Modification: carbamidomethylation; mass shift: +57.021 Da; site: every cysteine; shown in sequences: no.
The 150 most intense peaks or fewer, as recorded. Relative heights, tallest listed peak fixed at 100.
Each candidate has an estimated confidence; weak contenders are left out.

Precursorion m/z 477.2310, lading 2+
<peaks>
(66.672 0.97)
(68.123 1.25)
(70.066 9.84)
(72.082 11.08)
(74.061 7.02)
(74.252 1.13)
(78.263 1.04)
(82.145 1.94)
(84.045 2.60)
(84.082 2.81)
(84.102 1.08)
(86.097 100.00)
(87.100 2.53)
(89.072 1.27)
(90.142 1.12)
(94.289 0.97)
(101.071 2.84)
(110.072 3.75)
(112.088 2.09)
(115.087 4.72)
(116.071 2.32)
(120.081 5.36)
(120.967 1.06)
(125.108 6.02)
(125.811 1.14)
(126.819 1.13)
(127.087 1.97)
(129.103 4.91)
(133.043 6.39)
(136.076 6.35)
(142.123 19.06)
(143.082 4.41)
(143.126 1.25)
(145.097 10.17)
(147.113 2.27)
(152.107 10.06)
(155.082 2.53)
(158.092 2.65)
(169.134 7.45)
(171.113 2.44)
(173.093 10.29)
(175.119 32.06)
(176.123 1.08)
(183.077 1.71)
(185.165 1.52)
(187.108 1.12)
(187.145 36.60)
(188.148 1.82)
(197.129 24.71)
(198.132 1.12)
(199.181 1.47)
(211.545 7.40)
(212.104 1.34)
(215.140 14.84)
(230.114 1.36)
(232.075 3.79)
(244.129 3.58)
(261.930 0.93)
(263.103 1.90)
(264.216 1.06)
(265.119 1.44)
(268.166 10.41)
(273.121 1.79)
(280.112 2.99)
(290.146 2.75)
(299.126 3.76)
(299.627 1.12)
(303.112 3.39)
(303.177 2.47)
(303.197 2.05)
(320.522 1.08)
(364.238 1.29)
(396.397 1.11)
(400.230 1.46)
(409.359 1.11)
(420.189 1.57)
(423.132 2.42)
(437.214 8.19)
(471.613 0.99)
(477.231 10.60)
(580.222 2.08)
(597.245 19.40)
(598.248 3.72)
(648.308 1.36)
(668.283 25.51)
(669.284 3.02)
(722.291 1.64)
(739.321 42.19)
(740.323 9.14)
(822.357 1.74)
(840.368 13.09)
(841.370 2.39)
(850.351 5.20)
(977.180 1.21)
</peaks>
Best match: LTAACFDR
ID confidence: 99%
Modifications: only the fixed ones; Theoretical neutral mass: 952.4437 Da; Share of listed intensity explained: 75%; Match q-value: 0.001; Protein match: Beta-galactosidase (lacZ, Q8X685); Species: Escherichia coli; Neutral mass: 952.447 Da; Order not shown by the fragments: none
Annotated peaks: y1 +R = 175.119, y2 +D = 290.146, y3 +F = 437.214, y4 +C = 597.245, y4(2+) = 299.126, y5 +A = 668.283, y6 +A = 739.321, y7 +T = 840.368, b2 +LT = 215.140, y1-17 = 158.092, y2-17 = 273.121, y3-17 = 420.189, y4-17 = 580.222, y6-17 = 722.291, y7-18 = 822.357, b2-18 = 197.129, b3-18 = 268.166, a2 = 187.145, p(2+) = 477.231, internal AA-28 = 115.087, internal AA = 143.082, internal TA-28 = 145.097, internal TA-18 = 155.082, internal TA = 173.093, internal AC = 232.075, internal TAA = 244.129, internal FD = 263.103, internal AAC = 303.112, internal CFD = 423.132, imm(T) = 74.061, imm(L/I) = 86.097, imm(R-17) = 112.088, imm(F) = 120.081, imm(C(cam)) = 133.043, imm(L/I) iso1 = 87.100, y1 iso1 = 176.123, a2 iso1 = 188.148, b2-18 iso1 = 198.132, y4(2+) iso1 = 299.627, y4 iso1 = 598.248, y5 iso1 = 669.284, y6 iso1 = 740.323, y7 iso1 = 841.370

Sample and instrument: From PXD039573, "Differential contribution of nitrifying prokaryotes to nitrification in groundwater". Taxonomy: Escherichia coli. Conditions of this sample: material: groundwater filter biomass (0.2 µm); setting: karstic carbonate rock aquifer groundwater; extract: phenol-chloroform protein extract, in-gel tryptic digest. The peptides come from proteins digested with trypsin. Fragmentation: HCD; instrument: Q Exactive HF.